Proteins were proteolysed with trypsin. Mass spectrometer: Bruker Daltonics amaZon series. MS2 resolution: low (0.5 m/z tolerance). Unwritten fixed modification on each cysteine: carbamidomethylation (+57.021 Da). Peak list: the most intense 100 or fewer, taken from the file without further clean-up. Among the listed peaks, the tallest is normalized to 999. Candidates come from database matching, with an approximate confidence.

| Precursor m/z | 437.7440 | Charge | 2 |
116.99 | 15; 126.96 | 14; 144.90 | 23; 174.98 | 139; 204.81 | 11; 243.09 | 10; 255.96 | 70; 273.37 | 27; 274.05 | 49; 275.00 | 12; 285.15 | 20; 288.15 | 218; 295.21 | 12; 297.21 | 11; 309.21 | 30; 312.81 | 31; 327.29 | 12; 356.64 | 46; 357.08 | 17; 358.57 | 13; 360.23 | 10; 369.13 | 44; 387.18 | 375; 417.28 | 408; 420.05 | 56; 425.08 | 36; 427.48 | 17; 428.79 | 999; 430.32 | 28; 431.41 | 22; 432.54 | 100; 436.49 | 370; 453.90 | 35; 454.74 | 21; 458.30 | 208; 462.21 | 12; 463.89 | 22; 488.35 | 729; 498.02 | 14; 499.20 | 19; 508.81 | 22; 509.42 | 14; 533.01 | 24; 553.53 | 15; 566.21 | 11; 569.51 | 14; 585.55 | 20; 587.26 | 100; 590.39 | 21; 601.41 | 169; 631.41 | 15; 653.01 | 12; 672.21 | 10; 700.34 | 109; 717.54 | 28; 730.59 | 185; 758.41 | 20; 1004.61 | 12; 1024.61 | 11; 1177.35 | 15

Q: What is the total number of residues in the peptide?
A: It contains 8 residues.

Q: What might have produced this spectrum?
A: {"GSELAEIR": 0.99}

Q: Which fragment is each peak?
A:
174.98 y1
255.96 b3-H2O
274.05 b3
288.15 y2
369.13 b4-H2O
387.18 b4
417.28 y3
428.79 p-H2O 2+
430.32 a5
458.30 b5
488.35 y4
587.26 b6
601.41 y5
700.34 b7
730.59 y6

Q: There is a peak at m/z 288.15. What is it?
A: Ion y2 is the peak at m/z 288.15: the last 2 residues (IR), charge 1+.

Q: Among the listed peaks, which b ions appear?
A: b3, b4, b5, b6 and b7.

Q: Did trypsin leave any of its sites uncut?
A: No.

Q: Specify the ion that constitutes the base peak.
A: m/z 428.79, ion p-H2O 2+, the whole peptide after loss of water.